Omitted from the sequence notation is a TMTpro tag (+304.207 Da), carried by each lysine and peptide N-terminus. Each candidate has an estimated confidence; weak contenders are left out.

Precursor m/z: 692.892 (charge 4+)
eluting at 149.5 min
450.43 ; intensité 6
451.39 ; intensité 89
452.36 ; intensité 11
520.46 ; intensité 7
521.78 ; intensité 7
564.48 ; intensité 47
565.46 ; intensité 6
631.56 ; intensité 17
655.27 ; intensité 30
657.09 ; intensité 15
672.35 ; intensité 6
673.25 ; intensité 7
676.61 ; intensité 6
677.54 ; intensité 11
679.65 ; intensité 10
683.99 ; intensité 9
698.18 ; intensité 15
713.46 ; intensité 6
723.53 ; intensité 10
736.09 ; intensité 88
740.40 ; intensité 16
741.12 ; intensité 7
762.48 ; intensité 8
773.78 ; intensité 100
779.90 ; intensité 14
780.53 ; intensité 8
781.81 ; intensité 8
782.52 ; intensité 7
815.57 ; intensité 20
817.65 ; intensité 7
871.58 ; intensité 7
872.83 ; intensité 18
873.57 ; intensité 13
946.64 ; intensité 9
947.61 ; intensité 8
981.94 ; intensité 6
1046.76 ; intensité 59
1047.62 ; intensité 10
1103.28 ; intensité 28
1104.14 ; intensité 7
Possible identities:
* HLNFLTSEQALADFAELIK, probability 99%
Calculated monoisotopic mass: 2767.5406 Da
Share of listed intensity explained: 46%
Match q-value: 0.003
From protein: Lysosomal Pro-X carboxypeptidase (PRCP, P42785)
Position in protein: 141-159
Fragment matches: 451.39 -> y1 | 564.48 -> y2 | 677.54 -> y3 | 698.18 -> y10(2+) | 723.53 -> b10(2+) | 779.90 -> b11(2+) | 815.57 -> b12(2+) | 872.83 -> b13(2+) | 946.64 -> b14(2+) | 981.94 -> b15(2+) | 1046.76 -> b16(2+) | 1103.28 -> b17(2+) | 817.65 -> y12-18(2+) | 452.36 -> y1 13C | 565.46 -> y2 13C

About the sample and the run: Species: Homo sapiens. HEK293T cells were subjected to Torin1 treatment or withdrawal of single amino acids, and newly synthesized proteins were labelled with azidohomoalanine, enriched on streptavidin and quantified by TMTpro 16plex. Sample details: strain: HEK293T; material: cultured cells; extract: AHA-labelled newly synthesized proteins, streptavidin enrichment. Protease: trypsin. Mass spectrometer: Orbitrap Fusion Lumos. Fragmentation method: CID. Fragment masses are of low resolution, good to about 0.5 m/z.